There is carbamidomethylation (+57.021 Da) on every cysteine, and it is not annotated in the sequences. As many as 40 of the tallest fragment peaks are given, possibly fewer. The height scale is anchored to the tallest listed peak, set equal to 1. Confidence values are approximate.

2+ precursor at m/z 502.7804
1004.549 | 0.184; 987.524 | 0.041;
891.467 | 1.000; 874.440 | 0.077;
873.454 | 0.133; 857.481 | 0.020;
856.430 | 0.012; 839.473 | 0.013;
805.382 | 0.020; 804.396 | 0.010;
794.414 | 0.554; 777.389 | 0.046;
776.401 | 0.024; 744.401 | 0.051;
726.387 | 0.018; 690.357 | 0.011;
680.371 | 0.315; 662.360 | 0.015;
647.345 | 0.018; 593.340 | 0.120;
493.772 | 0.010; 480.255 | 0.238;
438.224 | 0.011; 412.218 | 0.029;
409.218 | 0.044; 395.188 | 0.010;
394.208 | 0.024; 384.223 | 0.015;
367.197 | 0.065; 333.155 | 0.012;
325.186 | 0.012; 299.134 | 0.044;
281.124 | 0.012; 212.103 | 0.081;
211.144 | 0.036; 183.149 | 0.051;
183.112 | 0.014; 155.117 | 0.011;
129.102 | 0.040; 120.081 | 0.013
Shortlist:
1) LPNSIASRF (0.99)
Formula: C45H73N13O13
Calculated monoisotopic mass: 1003.5451 Da
Share of listed intensity explained: 90%
Cleavages seen: 7 of 8
Protein match: Tetratricopeptide repeat protein 7A (TTC7A, Q9ULT0)
Position in protein: 179-187
Annotation:
y3 +SRF: 409.22
y4 +A: 480.26
y5 +I: 593.34
y6 +S: 680.37
y7 +N: 794.41
y8 +P: 891.47
b2 +LP: 211.14
b3 +N: 325.19
b4 +S: 412.22
b8: 839.47
y6-H2O: 662.36
y7-H2O: 776.40
y7-NH3: 777.39
y8-H2O: 873.45
y8-NH3: 874.44
b4-H2O: 394.21
b4-NH3: 395.19
a2: 183.15
a4: 384.22
precursor-H2O^2+: 493.77
precursor: 1004.55
internal-PN: 212.10
internal-PNS-H2O: 281.12
internal-PNS: 299.13
immonium F: 120.08

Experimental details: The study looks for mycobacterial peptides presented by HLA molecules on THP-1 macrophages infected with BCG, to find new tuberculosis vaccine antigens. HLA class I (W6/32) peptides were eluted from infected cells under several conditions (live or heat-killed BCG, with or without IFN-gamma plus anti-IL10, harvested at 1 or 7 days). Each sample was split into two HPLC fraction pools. Enzyme: none (no digestion step). Note that the instrument was Orbitrap Fusion Lumos.